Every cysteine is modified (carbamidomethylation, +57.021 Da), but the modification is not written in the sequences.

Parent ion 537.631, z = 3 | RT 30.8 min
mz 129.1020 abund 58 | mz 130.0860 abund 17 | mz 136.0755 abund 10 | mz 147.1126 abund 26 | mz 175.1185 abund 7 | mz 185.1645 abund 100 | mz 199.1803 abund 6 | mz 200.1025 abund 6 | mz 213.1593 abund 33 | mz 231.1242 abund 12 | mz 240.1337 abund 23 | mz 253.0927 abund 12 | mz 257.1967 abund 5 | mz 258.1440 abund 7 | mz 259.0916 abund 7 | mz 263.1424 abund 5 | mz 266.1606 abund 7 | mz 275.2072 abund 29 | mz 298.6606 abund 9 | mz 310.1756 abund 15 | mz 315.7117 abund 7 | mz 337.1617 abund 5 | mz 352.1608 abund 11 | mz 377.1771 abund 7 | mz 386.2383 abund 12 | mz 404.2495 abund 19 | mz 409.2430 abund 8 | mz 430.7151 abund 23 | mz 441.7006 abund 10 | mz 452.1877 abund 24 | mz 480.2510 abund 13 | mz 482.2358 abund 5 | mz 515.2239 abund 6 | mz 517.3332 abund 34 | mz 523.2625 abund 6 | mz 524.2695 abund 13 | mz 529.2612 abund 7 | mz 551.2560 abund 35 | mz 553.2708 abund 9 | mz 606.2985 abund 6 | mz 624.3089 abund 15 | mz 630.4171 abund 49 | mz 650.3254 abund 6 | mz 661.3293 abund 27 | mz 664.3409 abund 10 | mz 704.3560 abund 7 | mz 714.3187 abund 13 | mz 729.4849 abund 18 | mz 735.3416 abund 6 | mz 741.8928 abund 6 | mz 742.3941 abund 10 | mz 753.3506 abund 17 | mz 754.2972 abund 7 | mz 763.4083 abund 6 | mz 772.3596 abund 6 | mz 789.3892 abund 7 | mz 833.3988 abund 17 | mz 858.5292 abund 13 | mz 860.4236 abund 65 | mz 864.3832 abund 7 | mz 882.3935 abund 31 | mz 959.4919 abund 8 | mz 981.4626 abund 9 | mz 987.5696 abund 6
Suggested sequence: KHTDAAEEVLLEKK - 99%
Mods: none | Elemental formula: C70H119N19O24 | Theoretical neutral mass: 1609.8675 Da | Intensity explained: 43% | Bonds covered: 12 of 13 | Protein: 3-hydroxyisobutyryl-CoA hydrolase, mitochondrial (HIBCH, Q6NVY1) | Location: 30-43
Fragment matches:
- 129.1020: y1-H2O
- 630.4171: y5
- 517.3332: y4
- 882.3935: b8
- 275.2072: y2
- 147.1126: y1
- 404.2495: y3
- 729.4849: y6
- 130.0860: y1-NH3
- 753.3506: b7
- 624.3089: b6
- 858.5292: y7
- 386.2383: y3-H2O
- 742.3941: y13 2+ isotope
- 441.7006: b8 2+
- 553.2708: b5
- 981.4626: b9
- 315.7117: y5 2+
- 266.1606: b2
- 864.3832: b8-H2O
- 377.1771: b7 2+
- 741.8928: y13 2+
- 606.2985: b6-H2O
- 987.5696: y8
- 735.3416: b7-H2O
- 257.1967: y2-H2O
- 482.2358: b4

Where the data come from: The sample was sourced from Homo sapiens. Sample conditions: clinical group: histologically normal; time: fetal; material: liver; extract: basic reversed-phase peptide fractionation; method: basic reversed-phase fractionation, LTQ Orbitrap Elite; fraction: 07. MS2 fragmentation method: HCD.